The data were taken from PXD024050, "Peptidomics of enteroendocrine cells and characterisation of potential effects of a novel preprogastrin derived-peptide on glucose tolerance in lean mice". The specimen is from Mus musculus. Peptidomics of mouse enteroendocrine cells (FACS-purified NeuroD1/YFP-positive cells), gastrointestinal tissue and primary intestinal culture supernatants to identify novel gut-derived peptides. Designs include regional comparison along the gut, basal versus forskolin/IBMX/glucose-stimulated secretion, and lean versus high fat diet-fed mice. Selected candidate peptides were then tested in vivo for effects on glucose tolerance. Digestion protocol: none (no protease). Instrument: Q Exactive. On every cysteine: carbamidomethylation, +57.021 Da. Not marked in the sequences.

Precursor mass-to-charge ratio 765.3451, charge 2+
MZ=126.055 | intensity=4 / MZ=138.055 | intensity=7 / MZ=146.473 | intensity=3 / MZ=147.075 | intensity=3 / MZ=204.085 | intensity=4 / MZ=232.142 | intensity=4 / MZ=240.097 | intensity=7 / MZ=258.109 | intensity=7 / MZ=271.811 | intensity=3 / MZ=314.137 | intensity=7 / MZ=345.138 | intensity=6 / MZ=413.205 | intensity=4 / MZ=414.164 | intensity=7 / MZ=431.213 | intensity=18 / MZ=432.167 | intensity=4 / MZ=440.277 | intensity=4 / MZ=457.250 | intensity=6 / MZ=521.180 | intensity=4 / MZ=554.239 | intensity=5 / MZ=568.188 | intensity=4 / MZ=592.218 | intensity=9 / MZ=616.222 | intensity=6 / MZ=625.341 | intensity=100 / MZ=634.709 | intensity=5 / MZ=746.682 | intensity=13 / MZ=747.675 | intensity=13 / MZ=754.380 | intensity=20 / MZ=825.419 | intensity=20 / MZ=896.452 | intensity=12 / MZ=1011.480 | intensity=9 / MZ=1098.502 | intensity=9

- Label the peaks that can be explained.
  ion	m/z
y2	232.142
y5	457.250
y7	625.341
y8	754.380
y9	825.419
y10	896.452
y11	1011.480
y12	1098.502
b3	258.109
b4	345.138
b5	432.167
b3-H2O	240.097
b5-H2O	414.164
b7-H2O	616.222

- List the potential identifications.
  [+42.0106]-ASGSSSDAAEPAGPAGR
Certainty: very strong, 99%

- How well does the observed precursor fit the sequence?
  The error is +0.2 ppm relative to the theoretical m/z of 765.3450.